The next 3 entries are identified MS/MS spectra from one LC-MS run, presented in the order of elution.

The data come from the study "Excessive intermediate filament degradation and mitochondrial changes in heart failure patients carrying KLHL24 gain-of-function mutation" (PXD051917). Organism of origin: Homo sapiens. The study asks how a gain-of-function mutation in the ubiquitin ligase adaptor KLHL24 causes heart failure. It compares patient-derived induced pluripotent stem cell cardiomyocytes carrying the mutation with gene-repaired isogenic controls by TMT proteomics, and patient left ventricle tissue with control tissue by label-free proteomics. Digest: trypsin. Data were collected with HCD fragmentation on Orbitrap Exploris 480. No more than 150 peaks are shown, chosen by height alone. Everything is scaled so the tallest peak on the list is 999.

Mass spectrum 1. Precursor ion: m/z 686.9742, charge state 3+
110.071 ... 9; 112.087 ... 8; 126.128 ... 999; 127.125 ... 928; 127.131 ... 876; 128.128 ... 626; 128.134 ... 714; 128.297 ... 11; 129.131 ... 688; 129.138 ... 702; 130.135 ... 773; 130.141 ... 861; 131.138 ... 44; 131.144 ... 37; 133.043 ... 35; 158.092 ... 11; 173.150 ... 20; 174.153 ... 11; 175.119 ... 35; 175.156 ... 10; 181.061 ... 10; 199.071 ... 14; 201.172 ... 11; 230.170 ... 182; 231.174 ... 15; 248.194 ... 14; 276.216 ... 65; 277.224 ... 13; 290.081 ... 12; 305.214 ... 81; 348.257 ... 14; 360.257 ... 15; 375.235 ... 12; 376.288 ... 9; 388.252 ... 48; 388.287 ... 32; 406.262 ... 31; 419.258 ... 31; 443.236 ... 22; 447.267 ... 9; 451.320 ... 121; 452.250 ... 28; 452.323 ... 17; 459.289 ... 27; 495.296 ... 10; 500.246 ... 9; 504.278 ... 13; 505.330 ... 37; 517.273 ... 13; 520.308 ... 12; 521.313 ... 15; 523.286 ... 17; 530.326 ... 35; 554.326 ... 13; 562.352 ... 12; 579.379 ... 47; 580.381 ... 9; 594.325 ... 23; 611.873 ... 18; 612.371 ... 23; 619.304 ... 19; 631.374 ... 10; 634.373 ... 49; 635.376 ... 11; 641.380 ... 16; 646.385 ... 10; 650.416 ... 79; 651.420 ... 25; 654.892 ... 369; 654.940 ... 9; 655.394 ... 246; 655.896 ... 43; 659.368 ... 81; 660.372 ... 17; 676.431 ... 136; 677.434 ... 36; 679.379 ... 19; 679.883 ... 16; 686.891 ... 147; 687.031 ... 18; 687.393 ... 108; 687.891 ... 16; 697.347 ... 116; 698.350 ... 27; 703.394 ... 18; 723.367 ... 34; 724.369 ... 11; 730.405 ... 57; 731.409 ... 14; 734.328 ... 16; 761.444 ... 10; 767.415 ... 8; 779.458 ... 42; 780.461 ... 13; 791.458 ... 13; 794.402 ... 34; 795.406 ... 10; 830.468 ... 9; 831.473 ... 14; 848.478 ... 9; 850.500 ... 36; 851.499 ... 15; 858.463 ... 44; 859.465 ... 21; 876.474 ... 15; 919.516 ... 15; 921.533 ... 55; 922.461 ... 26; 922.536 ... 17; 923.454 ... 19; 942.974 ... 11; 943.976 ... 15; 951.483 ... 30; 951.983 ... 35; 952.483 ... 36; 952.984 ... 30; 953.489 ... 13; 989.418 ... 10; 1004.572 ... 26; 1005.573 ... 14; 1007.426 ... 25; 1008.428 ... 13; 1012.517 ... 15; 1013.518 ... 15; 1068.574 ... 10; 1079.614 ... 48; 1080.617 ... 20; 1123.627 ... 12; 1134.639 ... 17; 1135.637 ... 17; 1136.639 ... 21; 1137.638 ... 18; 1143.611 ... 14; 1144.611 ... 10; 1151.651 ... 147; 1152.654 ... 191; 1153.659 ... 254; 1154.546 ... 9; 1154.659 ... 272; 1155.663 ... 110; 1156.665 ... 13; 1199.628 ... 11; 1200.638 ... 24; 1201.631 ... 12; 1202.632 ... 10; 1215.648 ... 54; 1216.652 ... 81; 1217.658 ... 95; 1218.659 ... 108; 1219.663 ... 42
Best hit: (tmtpro)-TVEC(cam)EEGSEDDESLR (90%)
PTMs: a TMTpro tag on the N-terminus and carbamidomethylation on C4; Formula: C75[13C]7H132N20[15N]2O37S; Calculated mass: 2057.9020 Da
Marked peaks: y1 175.119; y3 375.235; y4 504.278; y5 619.304; y6 734.328; y9 1007.426; b1 406.262; b2 505.330; b3 634.373; b4 794.402; y1-17 158.092; y9-18 989.418; imm R-17 112.087; imm C(cam) 133.043; intact tag 305.214; tag reporter 126.128; tag reporter 127.125; tag reporter 127.131; tag reporter 128.128; tag reporter 128.134; tag reporter 129.131; tag reporter 129.138; tag reporter 130.135; tag reporter 130.141; tag reporter 131.138; tag reporter 131.144; b3 M+1 635.376; b4 M+1 795.406; y9 M+1 1008.428
Another precursor seems to contribute: (tmtpro)-M(ox)AAEAQK(tmtpro) (2+), giving y1 451.320; b2 523.286; y2 579.379; b3 594.325; y3 650.416; b4 723.367; y4 779.458; y5 850.500; y6 921.533; b6 922.461

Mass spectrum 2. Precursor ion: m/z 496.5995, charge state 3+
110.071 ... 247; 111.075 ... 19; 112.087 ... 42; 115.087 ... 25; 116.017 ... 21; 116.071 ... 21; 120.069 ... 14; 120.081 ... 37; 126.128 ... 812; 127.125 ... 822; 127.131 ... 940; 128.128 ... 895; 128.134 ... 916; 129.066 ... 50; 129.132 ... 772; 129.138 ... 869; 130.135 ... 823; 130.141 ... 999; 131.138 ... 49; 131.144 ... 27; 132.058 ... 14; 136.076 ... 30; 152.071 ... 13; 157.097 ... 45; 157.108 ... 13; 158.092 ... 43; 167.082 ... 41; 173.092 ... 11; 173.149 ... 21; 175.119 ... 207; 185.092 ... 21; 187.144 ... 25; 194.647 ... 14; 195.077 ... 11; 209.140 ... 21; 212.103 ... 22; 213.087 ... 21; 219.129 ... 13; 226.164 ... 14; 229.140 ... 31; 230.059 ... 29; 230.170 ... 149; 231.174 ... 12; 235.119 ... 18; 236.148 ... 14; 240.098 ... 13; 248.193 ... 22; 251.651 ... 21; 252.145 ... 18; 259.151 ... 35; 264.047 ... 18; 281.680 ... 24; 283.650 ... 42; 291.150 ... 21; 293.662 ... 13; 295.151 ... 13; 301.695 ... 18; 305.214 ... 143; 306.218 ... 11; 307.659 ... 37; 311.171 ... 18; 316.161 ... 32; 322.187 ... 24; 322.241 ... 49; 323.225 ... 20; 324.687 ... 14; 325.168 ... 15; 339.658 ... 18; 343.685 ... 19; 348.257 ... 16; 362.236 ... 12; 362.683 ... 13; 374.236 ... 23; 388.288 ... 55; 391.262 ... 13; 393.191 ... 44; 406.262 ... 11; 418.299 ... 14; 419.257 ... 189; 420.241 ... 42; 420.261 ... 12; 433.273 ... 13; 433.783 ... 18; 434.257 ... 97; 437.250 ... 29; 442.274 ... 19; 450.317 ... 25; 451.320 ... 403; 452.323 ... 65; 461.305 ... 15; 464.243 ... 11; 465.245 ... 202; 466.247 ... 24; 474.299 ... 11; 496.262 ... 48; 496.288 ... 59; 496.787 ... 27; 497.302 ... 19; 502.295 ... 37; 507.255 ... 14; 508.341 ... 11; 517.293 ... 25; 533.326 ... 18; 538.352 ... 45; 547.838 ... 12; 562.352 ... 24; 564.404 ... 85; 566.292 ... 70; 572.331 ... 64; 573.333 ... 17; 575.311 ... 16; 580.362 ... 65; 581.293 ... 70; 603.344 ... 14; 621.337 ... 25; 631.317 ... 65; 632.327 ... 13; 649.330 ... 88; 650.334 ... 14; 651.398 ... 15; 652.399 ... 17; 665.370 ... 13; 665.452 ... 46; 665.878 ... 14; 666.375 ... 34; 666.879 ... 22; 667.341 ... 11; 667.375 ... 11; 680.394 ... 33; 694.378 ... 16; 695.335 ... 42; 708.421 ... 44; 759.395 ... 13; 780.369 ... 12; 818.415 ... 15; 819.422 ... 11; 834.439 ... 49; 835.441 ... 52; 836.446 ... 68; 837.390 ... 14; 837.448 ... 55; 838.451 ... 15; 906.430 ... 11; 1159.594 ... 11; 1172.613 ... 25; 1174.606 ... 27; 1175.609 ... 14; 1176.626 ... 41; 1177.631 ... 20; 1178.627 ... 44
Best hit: (tmtpro)-C(cam)PSMGAEK(tmtpro) (99%)
PTMs: a TMTpro tag on the N-terminus, carbamidomethylation on C1 and a TMTpro tag on K8; Formula: C50[13C]14H108N12[15N]4O19S2; Calculated mass: 1486.7769 Da
Marked peaks: y1 451.320; y1^2 226.164; y2 580.362; y3 651.398; y4 708.421; b1 465.245; b3 649.330; b4 780.369; b5 837.390; y2-18 562.352; y2-18^2 281.680; b3-18 631.317; a1 437.250; a3 621.337; intact tag 305.214; tag reporter 126.128; tag reporter 127.125; tag reporter 127.131; tag reporter 128.128; tag reporter 128.134; tag reporter 129.132; tag reporter 129.138; tag reporter 130.135; tag reporter 130.141; tag reporter 131.138; tag reporter 131.144; intact tag M+1 306.218; y1 M+1 452.323; b1 M+1 466.247; b3 M+1 650.334

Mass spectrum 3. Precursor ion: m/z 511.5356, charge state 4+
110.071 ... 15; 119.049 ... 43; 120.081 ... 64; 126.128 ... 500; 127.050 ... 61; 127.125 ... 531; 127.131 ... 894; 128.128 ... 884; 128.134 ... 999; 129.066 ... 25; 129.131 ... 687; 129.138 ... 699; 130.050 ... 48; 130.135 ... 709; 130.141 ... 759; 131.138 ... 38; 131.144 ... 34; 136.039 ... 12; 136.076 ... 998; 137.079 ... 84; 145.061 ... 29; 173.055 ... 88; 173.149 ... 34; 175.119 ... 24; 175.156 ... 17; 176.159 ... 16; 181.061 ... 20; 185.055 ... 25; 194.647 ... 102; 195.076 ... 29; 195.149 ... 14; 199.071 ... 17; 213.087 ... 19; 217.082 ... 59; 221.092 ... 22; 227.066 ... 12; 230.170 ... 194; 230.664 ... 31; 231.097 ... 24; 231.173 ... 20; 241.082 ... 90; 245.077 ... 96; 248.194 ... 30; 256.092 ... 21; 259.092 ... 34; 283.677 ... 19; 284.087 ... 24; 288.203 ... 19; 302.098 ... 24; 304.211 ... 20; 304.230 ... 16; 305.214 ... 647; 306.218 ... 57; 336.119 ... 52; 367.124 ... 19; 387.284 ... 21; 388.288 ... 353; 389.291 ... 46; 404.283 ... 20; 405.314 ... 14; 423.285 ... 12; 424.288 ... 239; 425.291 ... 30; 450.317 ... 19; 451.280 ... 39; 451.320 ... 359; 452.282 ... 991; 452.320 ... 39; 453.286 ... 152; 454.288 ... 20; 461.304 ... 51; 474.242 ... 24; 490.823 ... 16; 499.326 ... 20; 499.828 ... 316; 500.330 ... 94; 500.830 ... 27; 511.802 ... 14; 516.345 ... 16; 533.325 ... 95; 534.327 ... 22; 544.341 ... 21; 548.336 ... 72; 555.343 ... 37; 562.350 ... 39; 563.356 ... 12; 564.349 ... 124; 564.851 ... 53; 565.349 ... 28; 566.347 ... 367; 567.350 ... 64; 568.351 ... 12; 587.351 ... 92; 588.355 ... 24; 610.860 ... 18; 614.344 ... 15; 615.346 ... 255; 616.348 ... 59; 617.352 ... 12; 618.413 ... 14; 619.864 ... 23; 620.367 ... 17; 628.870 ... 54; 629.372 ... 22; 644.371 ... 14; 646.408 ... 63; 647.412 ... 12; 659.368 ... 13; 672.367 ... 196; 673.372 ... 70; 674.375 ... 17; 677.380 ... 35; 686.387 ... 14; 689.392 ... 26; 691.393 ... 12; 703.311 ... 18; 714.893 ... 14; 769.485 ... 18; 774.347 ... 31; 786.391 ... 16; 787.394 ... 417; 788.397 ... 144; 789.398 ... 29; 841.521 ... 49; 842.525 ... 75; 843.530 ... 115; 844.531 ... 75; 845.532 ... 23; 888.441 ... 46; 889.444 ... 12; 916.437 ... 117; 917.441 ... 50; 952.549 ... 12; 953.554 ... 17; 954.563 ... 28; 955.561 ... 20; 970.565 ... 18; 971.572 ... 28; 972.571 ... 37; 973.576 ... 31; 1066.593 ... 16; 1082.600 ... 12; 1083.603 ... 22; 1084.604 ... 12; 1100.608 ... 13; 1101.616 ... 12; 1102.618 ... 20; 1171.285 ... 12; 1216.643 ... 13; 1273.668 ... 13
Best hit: (tmtpro)-FYGDEEK(tmtpro)DK(tmtpro) (99%)
PTMs: a TMTpro tag on the N-terminus, a TMTpro tag on K7 and a TMTpro tag on K9; Formula: C74[13C]21H146N14[15N]6O28; Calculated mass: 2042.1142 Da
Marked peaks: y1 451.320; y2 566.347; y2^2 283.677; y3^2 499.828; y4^2 564.349; y5^2 628.870; y6^2 686.387; y7^2 714.893; b1 452.282; b2 615.346; b3 672.367; b4 787.394; b5 916.437; y2-18 548.336; y3-18^2 490.823; y4-18^2 555.343; y5-18^2 619.864; y6-18^2 677.380; a1 424.288; a2 587.351; a3 644.371; a5 888.441; internal-GD-28 145.061; internal-GD 173.055; internal-DE-28 217.082; internal-YG 221.092; internal-DE-18 227.066; internal-EE-28 231.097; internal-EE-18 241.082; internal-DE 245.077; internal-EE 259.092; internal-GDE-18 284.087; internal-GDE 302.098; internal-YGD 336.119; internal-EK(tmtpro)-18 544.341; internal-EK(tmtpro) 562.350; internal-EEK(tmtpro) 691.393; imm F 120.081; imm Y 136.076; intact tag 305.214; tag reporter 126.128; tag reporter 127.125; tag reporter 127.131; tag reporter 128.128; tag reporter 128.134; tag reporter 129.131; tag reporter 129.138; tag reporter 130.135; tag reporter 130.141; tag reporter 131.138; tag reporter 131.144; imm Y M+1 137.079; intact tag M+1 306.218; a1 M+1 425.291; y1 M+1 452.320; b1 M+1 453.286; b1 M+2 454.288; y3^2 M+1 500.330; y3^2 M+2 500.830; internal-EK(tmtpro) M+1 563.356; y4^2 M+1 564.851; y4^2 M+2 565.349; y2 M+1 567.350; y2 M+2 568.351; a2 M+1 588.355; b2 M+1 616.348; b2 M+2 617.352; y5-18^2 M+1 620.367; y5^2 M+1 629.372; b3 M+1 673.372; b3 M+2 674.375; b4 M+1 788.397; b4 M+2 789.398; a5 M+1 889.444; b5 M+1 917.441